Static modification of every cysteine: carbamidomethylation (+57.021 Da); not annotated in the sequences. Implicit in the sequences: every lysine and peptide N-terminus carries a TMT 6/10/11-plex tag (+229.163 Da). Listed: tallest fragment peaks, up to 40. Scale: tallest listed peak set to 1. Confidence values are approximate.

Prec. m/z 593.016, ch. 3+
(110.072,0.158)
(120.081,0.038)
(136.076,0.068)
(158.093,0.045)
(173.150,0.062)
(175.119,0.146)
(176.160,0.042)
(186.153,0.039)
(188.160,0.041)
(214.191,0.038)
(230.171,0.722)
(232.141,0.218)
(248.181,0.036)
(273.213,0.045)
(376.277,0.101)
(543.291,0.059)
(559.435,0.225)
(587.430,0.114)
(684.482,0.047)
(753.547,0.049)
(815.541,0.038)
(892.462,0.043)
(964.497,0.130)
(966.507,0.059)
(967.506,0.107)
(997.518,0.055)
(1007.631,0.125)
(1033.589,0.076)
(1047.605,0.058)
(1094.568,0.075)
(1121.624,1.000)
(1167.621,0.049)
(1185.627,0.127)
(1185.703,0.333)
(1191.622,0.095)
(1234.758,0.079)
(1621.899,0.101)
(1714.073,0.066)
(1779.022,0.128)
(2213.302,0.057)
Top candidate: KPPPEINPVDGR
Match confidence: high
PTMs: only the fixed ones; Calculated mass: 1776.0300 Da; Matched intensity: 36%; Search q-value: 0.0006; Protein: Isoform 3 of Ligand-dependent corepressor (LCOR, Q96JN0-3); Residues: 225-236; Taxon: Homo sapiens; Neutral mass: 1776.026 Da
Identified fragments: 230.171 [intact tag] | 559.435 [a1] | 232.141 [y2] | 175.119 [y1] | 1007.631 [b5] | 587.430 [b1] | 1234.758 [b7] | 543.291 [y5] | 753.547 [a3] | 684.482 [b2] | 158.093 [y1-17]

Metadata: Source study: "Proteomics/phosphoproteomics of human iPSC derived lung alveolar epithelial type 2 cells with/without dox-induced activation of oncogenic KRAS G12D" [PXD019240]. Biological source: Homo sapiens. The sample: strain: iPSC line with NKX2-1 GFP and SFTPC tdTomato reporters; material: iPSC-derived alveolar epithelial type 2 cells; genotype: doxycycline-inducible KRAS G12D in AAVS1; extract: whole proteome; tmt mix: doxycycline vs vehicle. Protease: trypsin. Tandem mass spectra were obtained on Q Exactive HF-X. Peaks come from MaxQuant's processed lists, in which most multiply charged fragments are given as 1+.